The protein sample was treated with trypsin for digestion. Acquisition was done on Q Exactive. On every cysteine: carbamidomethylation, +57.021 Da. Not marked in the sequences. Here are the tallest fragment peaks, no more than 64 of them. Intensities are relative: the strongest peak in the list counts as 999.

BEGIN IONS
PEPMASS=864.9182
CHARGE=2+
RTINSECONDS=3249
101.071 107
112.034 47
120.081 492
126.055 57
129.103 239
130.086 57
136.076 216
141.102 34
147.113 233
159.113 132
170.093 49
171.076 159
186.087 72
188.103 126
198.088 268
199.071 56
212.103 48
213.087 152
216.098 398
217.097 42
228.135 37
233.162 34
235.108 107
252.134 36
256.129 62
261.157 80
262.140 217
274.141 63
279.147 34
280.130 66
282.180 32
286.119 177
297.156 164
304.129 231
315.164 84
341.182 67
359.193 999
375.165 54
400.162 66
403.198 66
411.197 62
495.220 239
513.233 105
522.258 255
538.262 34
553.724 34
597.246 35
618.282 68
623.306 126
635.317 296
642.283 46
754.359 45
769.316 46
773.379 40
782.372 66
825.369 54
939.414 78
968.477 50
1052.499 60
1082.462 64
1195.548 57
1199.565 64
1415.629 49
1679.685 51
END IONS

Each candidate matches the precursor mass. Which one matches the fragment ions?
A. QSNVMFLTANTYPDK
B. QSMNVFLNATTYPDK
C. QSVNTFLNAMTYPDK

(C)
Matched b and y ions: 6 for A, 6 for B and 12 for C.

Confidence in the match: 99%
Labelled peaks: a1 at 101.071, imm. F at 120.081, y1-18 at 129.103, y1-17 at 130.086, imm. Y at 136.076, y1 at 147.113, NA internal at 186.087, a2 at 188.103, b2-18 at 198.088, b2-17 at 199.071, PD internal at 213.087, b2 at 216.098, LN internal at 228.135, y2 at 262.140, b3-18 at 297.156, b3 at 315.164, y3-18 at 341.182, y3 at 359.193, b4-18 at 411.197, b5-17 at 513.233, y4 at 522.258, y5 at 623.306, y6 at 754.359, b7-17 at 773.379, y7 at 825.369, y8 at 939.414, y9 at 1052.499, y10 at 1199.565